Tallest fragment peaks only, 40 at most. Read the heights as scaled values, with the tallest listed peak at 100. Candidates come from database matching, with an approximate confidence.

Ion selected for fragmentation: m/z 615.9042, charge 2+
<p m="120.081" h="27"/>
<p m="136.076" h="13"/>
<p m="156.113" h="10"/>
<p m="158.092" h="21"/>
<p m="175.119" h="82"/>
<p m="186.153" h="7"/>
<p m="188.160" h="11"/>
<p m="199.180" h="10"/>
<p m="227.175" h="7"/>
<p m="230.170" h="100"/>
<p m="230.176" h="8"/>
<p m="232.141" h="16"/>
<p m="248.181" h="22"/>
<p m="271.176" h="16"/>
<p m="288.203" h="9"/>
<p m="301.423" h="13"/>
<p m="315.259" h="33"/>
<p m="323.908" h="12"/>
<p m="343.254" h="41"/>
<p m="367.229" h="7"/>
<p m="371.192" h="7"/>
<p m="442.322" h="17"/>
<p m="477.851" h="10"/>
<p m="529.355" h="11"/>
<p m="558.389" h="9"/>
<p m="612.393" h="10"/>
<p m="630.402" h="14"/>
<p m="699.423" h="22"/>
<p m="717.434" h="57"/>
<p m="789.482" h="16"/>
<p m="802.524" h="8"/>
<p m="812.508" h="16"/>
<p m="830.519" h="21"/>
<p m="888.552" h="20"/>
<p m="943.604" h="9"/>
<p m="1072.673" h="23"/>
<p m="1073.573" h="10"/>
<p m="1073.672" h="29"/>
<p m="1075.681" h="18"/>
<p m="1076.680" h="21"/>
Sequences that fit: {"[TMT6plex]-LVSTSIIIR": "99%"}
PTMs: a TMT 6/10/11-plex tag on the N-terminus; Elemental formula: C53[13C]4H104N13[15N]O15; Theoretical neutral mass: 1229.7910 Da; Intensity explained: 66%; Cleavages seen: 8 of 8; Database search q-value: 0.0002; Protein match: Intermembrane lipid transfer protein VPS13C (Vps13c, Q8BX70); Position in protein: 535-543; Measured neutral mass: 1229.794 Da; Order not fixed by the main ion series: none
Peaks accounted for:
<p m="120.081" h="27"/> "unassigned"
<p m="136.076" h="13"/> "unassigned"
<p m="156.113" h="10"/> "unassigned"
<p m="158.092" h="21"/> "y1-NH3"
<p m="175.119" h="82"/> "y1"
<p m="186.153" h="7"/> "unassigned"
<p m="188.160" h="11"/> "unassigned"
<p m="199.180" h="10"/> "internal II-CO"
<p m="227.175" h="7"/> "internal II"
<p m="230.170" h="100"/> "cleaved tag"
<p m="230.176" h="8"/> "unassigned"
<p m="232.141" h="16"/> "unassigned"
<p m="248.181" h="22"/> "unassigned"
<p m="271.176" h="16"/> "y2-NH3"
<p m="288.203" h="9"/> "y2"
<p m="301.423" h="13"/> "unassigned"
<p m="315.259" h="33"/> "a1"
<p m="323.908" h="12"/> "unassigned"
<p m="343.254" h="41"/> "b1"
<p m="367.229" h="7"/> "unassigned"
<p m="371.192" h="7"/> "unassigned"
<p m="442.322" h="17"/> "b2"
<p m="477.851" h="10"/> "unassigned"
<p m="529.355" h="11"/> "b3"
<p m="558.389" h="9"/> "unassigned"
<p m="612.393" h="10"/> "b4-H2O"
<p m="630.402" h="14"/> "b4"
<p m="699.423" h="22"/> "b5-H2O"
<p m="717.434" h="57"/> "b5"
<p m="789.482" h="16"/> "y7"
<p m="802.524" h="8"/> "a6"
<p m="812.508" h="16"/> "b6-H2O"
<p m="830.519" h="21"/> "b6"
<p m="888.552" h="20"/> "y8"
<p m="943.604" h="9"/> "b7"
<p m="1072.673" h="23"/> "unassigned"
<p m="1073.573" h="10"/> "unassigned"
<p m="1073.672" h="29"/> "unassigned"
<p m="1075.681" h="18"/> "unassigned"
<p m="1076.680" h="21"/> "unassigned"

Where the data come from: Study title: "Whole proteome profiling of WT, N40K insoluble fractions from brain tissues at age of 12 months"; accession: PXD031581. Source organism: Mus musculus. Recorded for this sample: run type: fraction series; material: hippocampus; time: 12 months of age; extract: RIPA-insoluble fraction (8 M urea, 2% SDS); tmt mix: wild type and N40K transgenic; fraction: 28. Proteolysis: trypsin. The fragmentation method was HCD, and the measurements were made on Q Exactive HF.